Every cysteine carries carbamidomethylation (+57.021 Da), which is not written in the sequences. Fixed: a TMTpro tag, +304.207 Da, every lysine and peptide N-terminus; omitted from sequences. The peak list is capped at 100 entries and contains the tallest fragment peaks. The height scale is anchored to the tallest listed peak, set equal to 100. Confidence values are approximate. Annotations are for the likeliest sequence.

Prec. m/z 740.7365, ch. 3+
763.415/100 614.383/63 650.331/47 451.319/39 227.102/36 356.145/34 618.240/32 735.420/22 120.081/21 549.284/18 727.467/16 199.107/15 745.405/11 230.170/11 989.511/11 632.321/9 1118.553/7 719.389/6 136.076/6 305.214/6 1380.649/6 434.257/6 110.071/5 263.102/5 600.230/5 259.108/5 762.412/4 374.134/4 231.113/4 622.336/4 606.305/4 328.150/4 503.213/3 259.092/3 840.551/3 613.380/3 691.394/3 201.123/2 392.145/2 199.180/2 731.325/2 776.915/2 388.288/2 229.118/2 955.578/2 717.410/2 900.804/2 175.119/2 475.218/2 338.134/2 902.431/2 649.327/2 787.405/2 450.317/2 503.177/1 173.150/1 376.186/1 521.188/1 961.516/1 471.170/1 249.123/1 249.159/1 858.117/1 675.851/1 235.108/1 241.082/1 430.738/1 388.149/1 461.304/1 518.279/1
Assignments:
mz,ion
451.319,y1
614.383,y2
727.467,y3
840.551,y4
955.578,y5
434.257,b1
549.284,b2
650.331,b3
763.415,b4
989.511,b6
1118.553,b7
1380.649,b9
632.321,b3-H2O
745.405,b4-H2O
622.336,a3
735.420,a4
961.516,a6
199.107,internal-PE-CO
201.123,internal-DL-CO
227.102,internal-PE
229.118,internal-DL
235.108,internal-FD-CO
241.082,internal-EE-H2O
259.092,internal-EE
263.102,internal-FD
338.134,internal-PEE-H2O
356.145,internal-PEE
374.134,internal-EFD-H2O
376.186,internal-FDL
392.145,internal-EFD
503.213,internal-PEEF
521.188,internal-EEFD
618.240,internal-PEEFD
731.325,internal-PEEFDL
120.081,immonium F
136.076,immonium Y
305.214,tag ion
ID: EDTLPEEFDLLYK, probability 0.99
Modified residues: only the fixed ones
Monoisotopic mass: 2219.1859 Da
Precursor error: +0.8 ppm
Intensity explained: 86%
Source protein: Popeye domain-containing protein 2 (POPDC2, Q9HBU9)
Protein positions: 101-113
Taxon: Homo sapiens
Precursor neutral mass: 2219.188 Da
Order not shown by the fragments: P5-E6

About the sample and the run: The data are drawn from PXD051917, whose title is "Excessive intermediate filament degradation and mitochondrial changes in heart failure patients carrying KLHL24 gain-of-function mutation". Species sampled: Homo sapiens. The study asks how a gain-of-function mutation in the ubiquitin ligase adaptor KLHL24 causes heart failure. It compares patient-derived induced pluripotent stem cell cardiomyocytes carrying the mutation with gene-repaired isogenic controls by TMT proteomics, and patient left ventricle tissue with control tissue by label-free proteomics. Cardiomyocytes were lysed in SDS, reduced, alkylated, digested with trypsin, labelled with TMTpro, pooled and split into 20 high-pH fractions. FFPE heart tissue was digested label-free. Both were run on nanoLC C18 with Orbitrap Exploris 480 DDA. Peptides were generated by digestion with trypsin. Instrument = Orbitrap Exploris 480; fragmentation = HCD.